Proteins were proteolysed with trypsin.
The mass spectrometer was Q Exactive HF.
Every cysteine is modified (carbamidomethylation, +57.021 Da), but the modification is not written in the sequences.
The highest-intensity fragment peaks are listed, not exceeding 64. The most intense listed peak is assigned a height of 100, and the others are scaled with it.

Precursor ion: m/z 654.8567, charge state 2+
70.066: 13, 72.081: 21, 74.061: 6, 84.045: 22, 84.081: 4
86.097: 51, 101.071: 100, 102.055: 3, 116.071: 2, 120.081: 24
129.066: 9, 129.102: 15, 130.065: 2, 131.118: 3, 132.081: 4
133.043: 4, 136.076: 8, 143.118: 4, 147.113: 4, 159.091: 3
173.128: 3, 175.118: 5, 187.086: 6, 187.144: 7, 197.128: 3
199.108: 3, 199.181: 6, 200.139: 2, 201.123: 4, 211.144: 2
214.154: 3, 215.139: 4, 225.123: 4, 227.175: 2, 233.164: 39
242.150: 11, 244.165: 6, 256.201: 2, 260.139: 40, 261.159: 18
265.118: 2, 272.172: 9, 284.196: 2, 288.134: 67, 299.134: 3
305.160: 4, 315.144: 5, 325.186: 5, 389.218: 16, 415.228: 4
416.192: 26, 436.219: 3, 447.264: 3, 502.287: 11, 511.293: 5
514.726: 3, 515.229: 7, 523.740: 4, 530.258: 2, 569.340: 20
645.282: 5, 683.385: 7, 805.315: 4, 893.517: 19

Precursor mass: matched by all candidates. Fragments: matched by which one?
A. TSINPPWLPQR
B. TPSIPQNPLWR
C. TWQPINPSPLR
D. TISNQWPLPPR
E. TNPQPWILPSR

Best fit: C
Number of matched b and y ions: 1 for A, 2 for B, 8 for C, 3 for D and 1 for E.

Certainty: 99%
Annotation:
| m/z | ion |
|---|---|
| 70.066 | imm(P) |
| 74.061 | a1 |
| 84.045 | imm(Q-NH3) |
| 86.097 | imm(L/I) |
| 101.071 | imm(Q) |
| 159.091 | imm(W) |
| 175.118 | y1 |
| 260.139 | a2 |
| 288.134 | b2 |
| 299.134 | int(NPS) |
| 325.186 | int(PIN) |
| 416.192 | b3 |
| 447.264 | y8^2 |
| 502.287 | y9-H2O^2 |
| 511.293 | y9^2 |
| 569.340 | y5 |
| 683.385 | y6 |
| 893.517 | y8 |